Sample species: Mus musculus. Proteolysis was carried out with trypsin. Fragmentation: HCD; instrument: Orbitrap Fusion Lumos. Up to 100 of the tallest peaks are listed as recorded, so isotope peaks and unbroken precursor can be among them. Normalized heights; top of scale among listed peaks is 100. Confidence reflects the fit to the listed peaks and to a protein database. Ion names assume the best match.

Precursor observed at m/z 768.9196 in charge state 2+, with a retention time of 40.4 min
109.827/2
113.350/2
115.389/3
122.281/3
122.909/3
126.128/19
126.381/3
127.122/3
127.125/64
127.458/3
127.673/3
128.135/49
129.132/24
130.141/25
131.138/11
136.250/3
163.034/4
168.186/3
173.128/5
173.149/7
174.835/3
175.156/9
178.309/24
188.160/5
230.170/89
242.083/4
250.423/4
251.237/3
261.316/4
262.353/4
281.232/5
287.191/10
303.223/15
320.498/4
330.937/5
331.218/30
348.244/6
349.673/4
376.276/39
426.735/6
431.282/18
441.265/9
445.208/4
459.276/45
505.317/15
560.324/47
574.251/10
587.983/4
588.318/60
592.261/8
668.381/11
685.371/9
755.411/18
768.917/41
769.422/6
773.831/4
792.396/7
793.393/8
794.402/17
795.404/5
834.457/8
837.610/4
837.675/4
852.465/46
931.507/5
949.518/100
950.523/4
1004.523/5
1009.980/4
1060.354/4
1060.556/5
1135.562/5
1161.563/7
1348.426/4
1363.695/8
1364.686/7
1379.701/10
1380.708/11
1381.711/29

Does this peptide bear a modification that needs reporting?
Yes, the peptide carries a TMT 6/10/11-plex tag on the N-terminus and a TMT 6/10/11-plex tag on K9.

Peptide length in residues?
9 amino acid residues.

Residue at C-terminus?
Lysine, K.

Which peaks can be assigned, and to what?
126.128 → reporter
127.122 → reporter
127.125 → reporter
128.135 → reporter
129.132 → reporter
130.141 → reporter
131.138 → reporter
230.170 → whole tag
303.223 → a1
331.218 → b1
376.276 → y1
426.735 → y5++
431.282 → a2
441.265 → b2-H2O
445.208 → internal PPSY
459.276 → b2
505.317 → y2
560.324 → a3
574.251 → internal PPSYE
588.318 → b3
668.381 → y3
685.371 → b4
755.411 → y4
768.917 → parent++
769.422 → parent++ isotope
834.457 → y5-H2O
852.465 → y5
931.507 → y6-H2O
949.518 → y6
950.523 → y6 isotope
1060.556 → y7-H2O
1161.563 → b8

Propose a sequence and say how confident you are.
(tmt)-TQEPPSYEK(tmt) - secure, 99%

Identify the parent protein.
Interferon alpha-inducible protein 27-like protein 2B (Ifi27l2b, Q8VC49), residues 275 to 283.